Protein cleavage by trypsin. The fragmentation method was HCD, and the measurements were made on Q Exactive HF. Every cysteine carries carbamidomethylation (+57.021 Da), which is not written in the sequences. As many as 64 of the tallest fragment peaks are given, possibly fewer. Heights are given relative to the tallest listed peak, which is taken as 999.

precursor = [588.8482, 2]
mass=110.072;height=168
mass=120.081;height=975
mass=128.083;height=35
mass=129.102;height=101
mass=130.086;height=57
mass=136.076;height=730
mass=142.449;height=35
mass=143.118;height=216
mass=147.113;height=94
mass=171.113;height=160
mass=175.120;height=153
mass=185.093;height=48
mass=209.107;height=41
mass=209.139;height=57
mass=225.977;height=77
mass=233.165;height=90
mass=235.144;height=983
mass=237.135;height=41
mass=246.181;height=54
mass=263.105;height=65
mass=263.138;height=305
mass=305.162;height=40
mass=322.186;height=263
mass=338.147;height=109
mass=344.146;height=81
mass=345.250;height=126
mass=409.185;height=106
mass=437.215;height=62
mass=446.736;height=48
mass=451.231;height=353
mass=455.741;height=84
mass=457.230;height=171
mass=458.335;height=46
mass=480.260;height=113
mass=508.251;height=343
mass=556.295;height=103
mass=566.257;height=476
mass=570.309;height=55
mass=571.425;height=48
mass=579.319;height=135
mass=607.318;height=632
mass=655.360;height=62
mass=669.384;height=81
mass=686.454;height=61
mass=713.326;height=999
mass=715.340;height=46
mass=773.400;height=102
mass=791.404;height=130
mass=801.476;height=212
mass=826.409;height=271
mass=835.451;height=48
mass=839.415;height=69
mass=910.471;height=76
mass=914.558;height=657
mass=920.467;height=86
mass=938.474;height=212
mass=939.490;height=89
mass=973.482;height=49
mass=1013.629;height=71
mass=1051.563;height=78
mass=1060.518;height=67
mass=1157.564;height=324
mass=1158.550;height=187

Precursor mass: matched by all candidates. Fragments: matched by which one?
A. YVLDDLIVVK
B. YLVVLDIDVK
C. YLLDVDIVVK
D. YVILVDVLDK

Pick A, YVLDDLIVVK. Number of matched b and y ions: 10 for A, 4 for B, 5 for C and 5 for D.

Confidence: secure
Peak annotations:
* 129.102 = y1-18
* 130.086 = y1-17
* 136.076 = immonium Y
* 147.113 = y1
* 235.144 = a2
* 246.181 = y2
* 263.138 = b2
* 344.146 = LDD internal
* 345.250 = y3
* 457.230 = LDDL internal
* 458.335 = y4
* 571.425 = y5
* 686.454 = y6
* 801.476 = y7
* 914.558 = y8
* 1013.629 = y9
Probable second peptide in the scan: VAEAHVPSFIFDEFR (3+), giving b2 171.113, y1 175.120, y2 322.186, y3 451.231, b5 508.251, y4 566.257, b6 607.318, y5 713.326, b8 791.404, y6 826.409, b9 938.474, y7 973.482, b10 1051.563, y8 1060.518, y9 1157.564